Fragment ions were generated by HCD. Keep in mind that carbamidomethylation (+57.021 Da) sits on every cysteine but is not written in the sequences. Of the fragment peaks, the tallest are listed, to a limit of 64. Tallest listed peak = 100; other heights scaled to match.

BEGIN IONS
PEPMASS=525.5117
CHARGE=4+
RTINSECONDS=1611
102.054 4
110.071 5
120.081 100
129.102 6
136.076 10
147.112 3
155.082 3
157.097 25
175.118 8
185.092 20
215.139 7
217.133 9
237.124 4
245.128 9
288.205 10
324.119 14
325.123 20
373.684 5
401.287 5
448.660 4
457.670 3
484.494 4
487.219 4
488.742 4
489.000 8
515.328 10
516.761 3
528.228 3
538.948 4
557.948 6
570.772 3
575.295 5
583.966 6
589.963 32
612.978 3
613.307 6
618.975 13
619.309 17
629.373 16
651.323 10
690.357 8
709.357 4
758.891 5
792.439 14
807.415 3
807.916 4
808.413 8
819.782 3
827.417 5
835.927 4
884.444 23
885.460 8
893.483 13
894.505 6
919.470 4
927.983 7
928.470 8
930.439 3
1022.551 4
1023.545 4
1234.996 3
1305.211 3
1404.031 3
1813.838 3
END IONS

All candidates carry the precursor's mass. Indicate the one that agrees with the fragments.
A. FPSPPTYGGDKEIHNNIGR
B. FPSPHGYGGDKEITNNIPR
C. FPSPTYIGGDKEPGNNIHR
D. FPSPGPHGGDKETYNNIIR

Answer: D
How many b and y ions match? 7 for A, 7 for B, 8 for C and 16 for D.

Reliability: 99%
Fragment ions: 175.118 is y1; 288.205 is y2; 401.287 is y3; 515.328 is y4; 629.373 is y5; 792.439 is y6; 893.483 is y7; 690.357 is y12^2+; 758.891 is y13^2+; 807.415 is y14^2+; 835.927 is y15^2+; 884.444 is y16^2+; 589.963 is y16^3+; 618.975 is y17^3+; 651.323 is y18^3+; 245.128 is b2; 827.417 is y15-NH3^2+; 217.133 is a2; 155.082 is int. PG; 157.097 is int. PS-CO; 185.092 is int. PS; 102.054 is E immonium; 110.071 is H immonium; 120.081 is F immonium; 136.076 is Y immonium; 619.309 is y17^3+ M+1; 807.916 is y14^2+ M+1; 808.413 is y14^2+ M+2